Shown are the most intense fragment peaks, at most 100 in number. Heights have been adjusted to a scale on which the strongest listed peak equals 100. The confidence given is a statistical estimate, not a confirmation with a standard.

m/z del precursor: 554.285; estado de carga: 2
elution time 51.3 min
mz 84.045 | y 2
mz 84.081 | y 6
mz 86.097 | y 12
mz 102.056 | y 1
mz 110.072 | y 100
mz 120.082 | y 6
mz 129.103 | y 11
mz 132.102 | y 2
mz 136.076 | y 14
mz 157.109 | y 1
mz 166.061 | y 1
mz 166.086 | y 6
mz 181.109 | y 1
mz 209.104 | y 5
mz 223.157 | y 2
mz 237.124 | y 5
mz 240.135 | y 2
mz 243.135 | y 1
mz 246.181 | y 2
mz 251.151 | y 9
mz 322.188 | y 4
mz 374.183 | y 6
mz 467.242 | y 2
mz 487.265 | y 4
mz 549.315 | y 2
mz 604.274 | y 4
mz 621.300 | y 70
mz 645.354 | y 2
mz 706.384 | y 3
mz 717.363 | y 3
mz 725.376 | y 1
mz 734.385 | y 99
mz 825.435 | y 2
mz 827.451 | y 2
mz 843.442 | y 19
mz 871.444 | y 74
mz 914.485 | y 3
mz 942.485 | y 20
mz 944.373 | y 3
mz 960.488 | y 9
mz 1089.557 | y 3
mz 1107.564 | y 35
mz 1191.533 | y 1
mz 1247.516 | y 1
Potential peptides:
1) RVYSDLHAF | confident
Modifications: none | Formula: C51H74N14O14 | Intensity explained: 86% | Bond coverage: 4 of 8 | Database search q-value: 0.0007 | Protein match: Glycoprotein endo-alpha-1,2-mannosidase-like protein (MANEAL, Q5VSG8) | Location: 100-108 | Taxon: Homo sapiens
What each peak is: 166.086 -> y1 +F, 237.124 -> y2 +A, 374.183 -> y3 +H, 487.265 -> y4 +L, 621.300 -> b5, 734.385 -> b6 +L, 871.444 -> b7 +H, 942.485 -> b8 +A, 604.274 -> b5-NH3, 717.363 -> b6-NH3, 914.485 -> a8, 1107.564 -> parent, 181.109 -> HA-CO internal, 209.104 -> HA internal, 223.157 -> LH-CO internal, 251.151 -> LH internal, 322.188 -> LHA internal, 86.097 -> L/I immonium, 110.072 -> H immonium, 120.082 -> F immonium, 136.076 -> Y immonium

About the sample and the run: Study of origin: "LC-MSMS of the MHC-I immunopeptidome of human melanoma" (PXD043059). The sample derives from Homo sapiens. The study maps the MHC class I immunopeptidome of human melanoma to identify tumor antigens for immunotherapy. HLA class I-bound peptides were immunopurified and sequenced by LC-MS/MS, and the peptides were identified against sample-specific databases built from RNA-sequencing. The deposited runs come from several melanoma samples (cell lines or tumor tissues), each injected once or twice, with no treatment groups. Recorded for this sample: extract: MHC class I immunoprecipitated peptides. No protease digestion was performed before the peptides were measured. Note that the instrument was orbitrap.